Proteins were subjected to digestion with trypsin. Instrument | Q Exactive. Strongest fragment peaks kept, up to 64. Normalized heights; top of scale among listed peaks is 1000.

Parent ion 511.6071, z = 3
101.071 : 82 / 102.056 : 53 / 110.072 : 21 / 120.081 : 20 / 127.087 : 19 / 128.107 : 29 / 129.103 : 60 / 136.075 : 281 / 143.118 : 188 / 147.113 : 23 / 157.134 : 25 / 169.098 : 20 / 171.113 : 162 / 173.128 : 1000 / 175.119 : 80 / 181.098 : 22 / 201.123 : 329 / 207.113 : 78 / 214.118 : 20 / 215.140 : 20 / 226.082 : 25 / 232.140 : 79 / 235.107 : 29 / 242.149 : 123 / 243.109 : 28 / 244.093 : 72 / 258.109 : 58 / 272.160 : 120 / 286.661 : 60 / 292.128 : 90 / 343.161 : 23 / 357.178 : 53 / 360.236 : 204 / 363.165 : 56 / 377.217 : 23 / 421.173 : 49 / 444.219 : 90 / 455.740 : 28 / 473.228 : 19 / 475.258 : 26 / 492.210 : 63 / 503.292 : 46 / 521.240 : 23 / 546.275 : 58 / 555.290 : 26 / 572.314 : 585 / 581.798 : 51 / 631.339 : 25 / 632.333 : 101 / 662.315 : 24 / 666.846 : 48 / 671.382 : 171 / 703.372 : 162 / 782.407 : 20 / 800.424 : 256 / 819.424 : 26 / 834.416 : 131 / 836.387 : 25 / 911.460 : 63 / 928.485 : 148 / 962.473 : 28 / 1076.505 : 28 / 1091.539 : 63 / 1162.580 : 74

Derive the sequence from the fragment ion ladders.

In neutral form, the 3+ precursor at m/z 511.6071 has a mass of 1531.799 Da.

The y series is read from the C-terminus and starts from water plus a proton (19.018):
y1 147.113: +128.095 = K
y3 360.236: +213.123 = a gap that fits G + R, or N + V (order open)
y4 475.258: +115.022 = D
y5 572.314: +97.056 = P
y6 671.382: +99.068 = V
y7 800.424: +129.042 = E
y8 928.485: +128.061 = Q
y9 1091.539: +163.054 = Y
y10 1162.580: +71.041 = A
What is left from the last y ion to MH+: 370.23 = unidentified residues

b ladder as read from the N-terminus, with a proton (1.007) as the base:
b2 201.123: +200.116 = a gap that fits L/I + S, or T + V (order open)
b3 272.160: +71.037 = A

Between the cleavages of b 272.160 and y 1162.580, by the precursor mass: 99.07 = V

These steps get as far as <gap 200.116>AVAYQEVPD<gap 213.123>K, leaving the gaps open.

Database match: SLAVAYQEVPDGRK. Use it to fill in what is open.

SL weighs 200.116, for the gap of 200.116.
GR weighs 213.123, for the gap of 213.123.
Whole peptide: calculated 1531.799 Da, measured 1531.799.

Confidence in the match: very strong
Fragment annotation:
mz,ion
101.071,Imm-Q
102.056,Imm-E
129.103,y1-H2O
136.075,Imm-Y
143.118,int(AV-CO)
147.113,y1
171.113,int(AV)
173.128,a2
201.123,b2
207.113,int(AY-CO)
235.107,int(AY)
242.149,int(AVA)
258.109,int(QE)
272.160,b3
286.661,y5^2+
292.128,int(YQ)
357.178,int(QEV)
360.236,y3
363.165,int(AYQ)
421.173,int(YQE)
455.740,y8-H2O^2+
475.258,y4
492.210,int(AYQE)
546.275,y9^2+
555.290,y5-NH3
572.314,y5
581.798,y10^2+
631.339,y11^2+
666.846,y12^2+
671.382,y6
782.407,y7-H2O
800.424,y7
911.460,y8-NH3
928.485,y8
1091.539,y9
1162.580,y10